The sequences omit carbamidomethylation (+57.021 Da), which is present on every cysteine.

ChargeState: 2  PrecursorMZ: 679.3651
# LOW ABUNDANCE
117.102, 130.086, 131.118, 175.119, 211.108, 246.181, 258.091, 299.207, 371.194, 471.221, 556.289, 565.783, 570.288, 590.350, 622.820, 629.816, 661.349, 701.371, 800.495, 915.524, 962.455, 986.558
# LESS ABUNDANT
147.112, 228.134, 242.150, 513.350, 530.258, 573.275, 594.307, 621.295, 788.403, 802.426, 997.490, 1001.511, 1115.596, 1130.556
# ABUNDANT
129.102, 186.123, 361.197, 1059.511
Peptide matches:
1. LGKPCPDGSISVK, probability 90%
Modified residues: only the fixed ones; Molecular formula: C58H100N16O19S; Calculated monoisotopic mass: 1356.7071 Da; Share of listed intensity explained: 43%; Backbone bonds with an ion: 8 of 12; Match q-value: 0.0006; Observed mass: 1356.716 Da; Residues whose order the peaks leave open: P6-D7, G8-S11
Labelled peaks: y1 (147.112), y2 (246.181), y6 (590.350), y8 (802.426), y9 (962.455), y10 (1059.511), y10²⁺ (530.258), y11²⁺ (594.307), y12²⁺ (622.820), b3 (299.207), b5 (556.289), y1-H2O (129.102), y1-NH3 (130.086)
Looks chimeric with: IQEADTSVPLRK [z=2] - b2 (242.150), b3 (371.194), y4 (513.350), y7 (800.495), y8 (915.524), y9 (986.558), y10 (1115.596)

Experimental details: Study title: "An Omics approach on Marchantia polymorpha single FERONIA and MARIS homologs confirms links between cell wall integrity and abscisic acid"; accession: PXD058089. The sample analysed here came from Marchantia polymorpha. Sample details: run type: fraction series; material: thallus with rhizoids; pooled conditions: Tak-1, Tak-2, Mpfer-1, Mpmri-1; extract: strong cation exchange fractionation; fraction: SCX fraction 8. Digestion of the proteins employed trypsin. Acquisition details: instrument Q Exactive Plus, fragmentation HCD.